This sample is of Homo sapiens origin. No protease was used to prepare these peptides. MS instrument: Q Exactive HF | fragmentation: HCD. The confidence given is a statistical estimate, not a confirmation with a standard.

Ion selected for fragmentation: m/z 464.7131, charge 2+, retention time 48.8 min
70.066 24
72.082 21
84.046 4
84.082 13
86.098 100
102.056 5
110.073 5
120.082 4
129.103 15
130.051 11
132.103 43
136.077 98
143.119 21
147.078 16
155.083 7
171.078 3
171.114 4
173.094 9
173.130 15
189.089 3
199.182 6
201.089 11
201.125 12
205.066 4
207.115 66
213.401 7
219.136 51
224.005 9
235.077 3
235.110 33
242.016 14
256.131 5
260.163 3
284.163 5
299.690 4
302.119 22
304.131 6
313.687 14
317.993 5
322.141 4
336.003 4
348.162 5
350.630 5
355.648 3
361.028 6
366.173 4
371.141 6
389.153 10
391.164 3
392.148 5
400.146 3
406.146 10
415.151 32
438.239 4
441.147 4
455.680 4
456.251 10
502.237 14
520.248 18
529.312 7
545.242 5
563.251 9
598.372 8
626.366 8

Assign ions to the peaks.
132.103 (y1), 219.136 (y2), 366.173 (y3), 520.248 (y5), 235.110 (b2), 322.141 (b3), 563.251 (b6), 201.125 (y2-H2O), 348.162 (y3-H2O), 456.251 (y5-CH4SO), 502.237 (y5-H2O), 304.131 (b3-H2O), 391.164 (b4-H2O), 545.242 (b6-H2O), 207.115 (a2), 155.083 (internal PG), 205.066 (internal GM[+15.9949]), 235.077 (internal M[+15.9949]S), 302.119 (internal PGM[+15.9949]), 389.153 (internal SPGM[+15.9949]), 70.066 (imm P), 86.098 (imm L/I), 136.077 (imm Y)

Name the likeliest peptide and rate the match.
{"YASSPGM[+15.9949]SL": 0.99}

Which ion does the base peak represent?
m/z 86.098 corresponds to imm L/I, i.e. the immonium ion of leucine or isoleucine.

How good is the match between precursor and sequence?
The calculated value is m/z 464.7077, and the resulting error is +11.7 ppm.